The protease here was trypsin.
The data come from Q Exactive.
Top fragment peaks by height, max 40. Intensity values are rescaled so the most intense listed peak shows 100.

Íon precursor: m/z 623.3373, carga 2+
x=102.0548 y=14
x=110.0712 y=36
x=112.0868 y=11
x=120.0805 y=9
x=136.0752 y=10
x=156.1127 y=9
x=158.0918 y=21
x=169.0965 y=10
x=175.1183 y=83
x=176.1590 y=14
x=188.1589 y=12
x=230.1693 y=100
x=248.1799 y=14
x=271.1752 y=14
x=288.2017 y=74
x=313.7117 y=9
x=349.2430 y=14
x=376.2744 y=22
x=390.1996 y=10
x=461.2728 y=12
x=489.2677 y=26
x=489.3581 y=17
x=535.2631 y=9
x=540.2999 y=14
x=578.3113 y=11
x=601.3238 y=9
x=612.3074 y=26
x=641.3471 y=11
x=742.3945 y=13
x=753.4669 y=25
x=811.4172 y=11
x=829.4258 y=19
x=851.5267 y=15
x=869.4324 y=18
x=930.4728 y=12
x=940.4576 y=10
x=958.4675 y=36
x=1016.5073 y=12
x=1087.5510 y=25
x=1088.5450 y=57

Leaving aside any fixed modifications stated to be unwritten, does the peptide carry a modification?
Yes. Modification list: a TMT 6/10/11-plex tag on the N-terminus.

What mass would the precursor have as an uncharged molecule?
It comes to 1244.660 Da, via (m/z − 1.00728) × 2.

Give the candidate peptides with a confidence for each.
(+229.16)-FYTTSELR
P(correct): 0.99

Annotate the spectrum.
- 102.0548: imm. E
- 112.0868: imm. R-NH3
- 120.0805: imm. F
- 136.0752: imm. Y
- 158.0918: y1-NH3
- 175.1183: y1
- 230.1693: cleaved tag
- 271.1752: y2-NH3
- 288.2017: y2
- 349.2430: a1
- 540.2999: b2
- 641.3471: b3
- 742.3945: b4
- 811.4172: b5-H2O
- 829.4258: b5
- 869.4324: y7
- 930.4728: a6
- 940.4576: b6-H2O
- 958.4675: b6

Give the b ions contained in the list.
b2, b3, b4, b5 and b6.

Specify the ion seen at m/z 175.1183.
The identity of the m/z 175.1183 peak is y1: the last residue (R), charge 1+.

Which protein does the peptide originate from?
Core Histone H2A/H2B/H3 domain-containing protein (NEMVEDRAFT_v1g175104, A7SWR3), residues 86 to 93.

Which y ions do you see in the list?
y1, y2 and y7.